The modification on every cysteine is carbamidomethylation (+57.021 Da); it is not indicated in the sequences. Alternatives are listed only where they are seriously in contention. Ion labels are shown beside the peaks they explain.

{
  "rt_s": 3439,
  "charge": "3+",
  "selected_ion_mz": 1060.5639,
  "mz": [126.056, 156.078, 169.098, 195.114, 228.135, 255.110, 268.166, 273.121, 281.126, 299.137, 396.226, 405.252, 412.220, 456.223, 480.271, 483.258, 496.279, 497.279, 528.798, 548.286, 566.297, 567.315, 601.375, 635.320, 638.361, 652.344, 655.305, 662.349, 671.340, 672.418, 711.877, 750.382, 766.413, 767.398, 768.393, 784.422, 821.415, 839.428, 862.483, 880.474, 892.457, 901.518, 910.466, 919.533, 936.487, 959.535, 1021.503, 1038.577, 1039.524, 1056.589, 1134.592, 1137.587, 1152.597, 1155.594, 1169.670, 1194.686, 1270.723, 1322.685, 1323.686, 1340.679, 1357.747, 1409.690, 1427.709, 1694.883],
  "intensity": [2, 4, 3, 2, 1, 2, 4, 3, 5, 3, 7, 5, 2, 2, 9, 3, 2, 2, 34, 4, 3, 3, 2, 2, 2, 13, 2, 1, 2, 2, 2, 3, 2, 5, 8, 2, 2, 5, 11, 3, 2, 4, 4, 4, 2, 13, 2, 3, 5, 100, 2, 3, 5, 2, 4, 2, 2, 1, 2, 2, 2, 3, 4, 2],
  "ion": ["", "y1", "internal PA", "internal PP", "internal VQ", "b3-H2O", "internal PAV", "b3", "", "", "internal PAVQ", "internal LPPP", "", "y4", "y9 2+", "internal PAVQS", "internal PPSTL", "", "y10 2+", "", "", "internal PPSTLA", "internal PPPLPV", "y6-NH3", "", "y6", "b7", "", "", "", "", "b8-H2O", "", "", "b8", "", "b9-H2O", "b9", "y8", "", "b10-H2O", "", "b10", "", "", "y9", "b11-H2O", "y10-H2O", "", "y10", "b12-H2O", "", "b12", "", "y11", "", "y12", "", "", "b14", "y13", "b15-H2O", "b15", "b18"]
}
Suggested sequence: GSQPPSTLAAELSTSPAVQSTLPPPLPVATQH 0.99
PTMs: none
Formula: C140H227N37O47
Theoretical neutral mass: 3178.6510 Da
Mass error: +5.9 ppm
Bond coverage: 18 of 31
Protein: E3 ubiquitin-protein ligase RNF25 (RNF25, Q96BH1)
Location: 283-314
Organism: Homo sapiens
Neutral mass: 3178.670 Da

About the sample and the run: Sample origin: Homo sapiens. The fragments were produced by HCD.